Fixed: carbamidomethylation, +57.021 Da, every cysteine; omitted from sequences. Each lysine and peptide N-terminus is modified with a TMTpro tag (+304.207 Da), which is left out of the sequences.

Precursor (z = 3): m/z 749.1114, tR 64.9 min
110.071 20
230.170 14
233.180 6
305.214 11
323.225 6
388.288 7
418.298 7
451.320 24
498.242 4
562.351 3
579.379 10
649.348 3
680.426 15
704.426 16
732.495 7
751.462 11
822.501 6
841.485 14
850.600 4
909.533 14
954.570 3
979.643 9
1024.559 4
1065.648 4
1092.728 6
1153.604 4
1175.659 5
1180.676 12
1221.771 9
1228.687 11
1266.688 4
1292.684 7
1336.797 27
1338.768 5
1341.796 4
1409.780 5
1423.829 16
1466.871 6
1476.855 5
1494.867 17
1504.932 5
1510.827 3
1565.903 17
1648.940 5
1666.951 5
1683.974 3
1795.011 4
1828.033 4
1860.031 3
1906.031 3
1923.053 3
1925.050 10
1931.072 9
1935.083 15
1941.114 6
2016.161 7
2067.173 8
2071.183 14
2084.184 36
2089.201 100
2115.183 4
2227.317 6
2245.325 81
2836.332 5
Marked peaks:
| m/z | ion |
|---|---|
| 451.320 | y1 |
| 579.379 | y2 |
| 680.426 | y3 |
| 751.462 | y4 |
| 822.501 | y5 |
| 909.533 | y6 |
| 1024.559 | y7 |
| 1153.604 | y8 |
| 1266.688 | y9 |
| 1828.033 | y11 |
| 418.298 | b1 |
| 850.600 | b2 |
| 979.643 | b3 |
| 1092.728 | b4 |
| 1221.771 | b5 |
| 1336.797 | b6 |
| 1423.829 | b7 |
| 1494.867 | b8 |
| 1565.903 | b9 |
| 1666.951 | b10 |
| 1795.011 | b11 |
| 562.351 | y2-NH3 |
| 1476.855 | b8-H2O |
| 1648.940 | b10-H2O |
| 1466.871 | a8 |
| 2245.325 | precursor |
| 305.214 | tag ion |
Proposed sequence: LKELEDSAATQK
Probability correct: 99%
Explained intensity: 45%
Bonds covered: 11 of 11
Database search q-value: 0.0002
Protein: Monoacylglycerol lipase ABHD6 (Abhd6, Q5XI64)
Protein positions: 188-199
Protein's organism: Rattus norvegicus
Order not shown by the fragments: none

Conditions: The sample originates from Rattus norvegicus. Sample details: material: hippocampus; time: young adult (8 weeks old at start); tmt mix: ethanol gavage and water gavage rats; fraction: 6. Proteolytic enzyme: trypsin. Instrument = Q Exactive HF.